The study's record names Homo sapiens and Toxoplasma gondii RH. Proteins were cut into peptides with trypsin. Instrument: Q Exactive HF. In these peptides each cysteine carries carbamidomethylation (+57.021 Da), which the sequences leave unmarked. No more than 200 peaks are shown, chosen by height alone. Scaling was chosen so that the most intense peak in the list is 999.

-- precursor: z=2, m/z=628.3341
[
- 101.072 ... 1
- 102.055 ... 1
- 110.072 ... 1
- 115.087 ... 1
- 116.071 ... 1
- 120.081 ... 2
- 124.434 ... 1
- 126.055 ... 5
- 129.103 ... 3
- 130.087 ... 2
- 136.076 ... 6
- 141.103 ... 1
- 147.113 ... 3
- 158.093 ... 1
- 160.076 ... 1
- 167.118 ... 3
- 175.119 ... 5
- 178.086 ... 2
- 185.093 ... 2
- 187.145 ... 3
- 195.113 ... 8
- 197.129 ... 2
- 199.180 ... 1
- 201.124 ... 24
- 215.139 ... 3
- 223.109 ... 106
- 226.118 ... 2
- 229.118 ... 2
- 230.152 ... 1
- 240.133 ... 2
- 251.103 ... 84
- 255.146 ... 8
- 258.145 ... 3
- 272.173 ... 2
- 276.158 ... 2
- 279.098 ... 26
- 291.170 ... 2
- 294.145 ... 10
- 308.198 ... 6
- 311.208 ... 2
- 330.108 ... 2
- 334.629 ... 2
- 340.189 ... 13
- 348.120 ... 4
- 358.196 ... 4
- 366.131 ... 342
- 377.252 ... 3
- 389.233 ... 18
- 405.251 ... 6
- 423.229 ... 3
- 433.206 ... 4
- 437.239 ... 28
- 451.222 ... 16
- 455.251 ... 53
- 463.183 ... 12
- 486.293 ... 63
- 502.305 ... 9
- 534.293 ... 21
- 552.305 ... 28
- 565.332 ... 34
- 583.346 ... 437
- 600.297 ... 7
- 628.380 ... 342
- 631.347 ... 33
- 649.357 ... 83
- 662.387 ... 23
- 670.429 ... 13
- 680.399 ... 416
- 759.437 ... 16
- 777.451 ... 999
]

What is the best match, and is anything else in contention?
SYDIPPPPLEK (almost certain)

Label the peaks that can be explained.
102.055: imm E, 129.103: y1-H2O, 130.087: y1-NH3, 136.076: imm Y, 147.113: y1, 167.118: int(PP-CO), 195.113: int(PP), 201.124: int(DI-CO), 223.109: a2, 229.118: int(DI), 251.103: b2, 258.145: y2-H2O, 276.158: y2, 279.098: int(YD), 308.198: int(IPP), 340.189: int(PLE), 348.120: b3-H2O, 366.131: b3, 405.251: int(IPPP), 437.239: int(PPLE), 486.293: y4, 502.305: int(PPPPL), 534.293: int(PPPLE), 565.332: y5-H2O, 583.346: y5, 631.347: int(PPPPLE), 662.387: y6-H2O, 680.399: y6, 759.437: y7-H2O, 777.451: y7

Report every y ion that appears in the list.
y1, y2, y4, y5, y6 and y7.

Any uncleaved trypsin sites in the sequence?
Missed cleavages: none.

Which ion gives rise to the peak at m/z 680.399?
The signal at m/z 680.399 is annotated y6: the last 6 residues (PPPLEK), charge 1+.